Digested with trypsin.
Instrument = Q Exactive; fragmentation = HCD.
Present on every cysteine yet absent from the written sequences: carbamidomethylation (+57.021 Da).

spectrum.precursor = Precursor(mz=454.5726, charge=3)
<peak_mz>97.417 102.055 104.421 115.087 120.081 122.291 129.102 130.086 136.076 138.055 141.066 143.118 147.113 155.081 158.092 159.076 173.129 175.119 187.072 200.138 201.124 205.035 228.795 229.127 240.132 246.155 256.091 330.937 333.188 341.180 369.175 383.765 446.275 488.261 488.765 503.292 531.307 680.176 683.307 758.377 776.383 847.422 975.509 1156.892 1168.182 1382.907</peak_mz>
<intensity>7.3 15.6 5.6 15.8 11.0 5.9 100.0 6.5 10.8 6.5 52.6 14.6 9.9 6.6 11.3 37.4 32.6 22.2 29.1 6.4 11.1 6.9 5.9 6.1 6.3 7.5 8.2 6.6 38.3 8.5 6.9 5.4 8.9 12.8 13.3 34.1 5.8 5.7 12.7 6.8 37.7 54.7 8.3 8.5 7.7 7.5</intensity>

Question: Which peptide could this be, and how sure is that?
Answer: ADSLKAGSEGLSAR
Match confidence: 0.99
Runners-up: none

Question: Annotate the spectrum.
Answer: 847.422 y9; 333.188 y3; 776.383 y8; 159.076 a2; 503.292 y5; 173.129 int SL-CO; 187.072 b2; 175.119 y1; 102.055 imm. E; 488.765 y10++ isotope; 488.261 y10++; 158.092 y1-NH3; 201.124 int SL; 446.275 y4; 975.509 y10; 256.091 b3-H2O; 246.155 y2; 369.175 b4-H2O; 758.377 y8-H2O; 200.138 int KA; 229.127 y2-NH3

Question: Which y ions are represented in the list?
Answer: y1, y2, y3, y4, y5, y8, y9 and y10.

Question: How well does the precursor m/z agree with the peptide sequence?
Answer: The theoretical value, m/z 454.5722, yields a relative error of +1.0 ppm.

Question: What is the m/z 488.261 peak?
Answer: For m/z 488.261, the assignment is y10++: the last 10 residues (KAGSEGLSAR), charge 2+.

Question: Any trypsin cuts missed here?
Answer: Uncut after K5; total 1.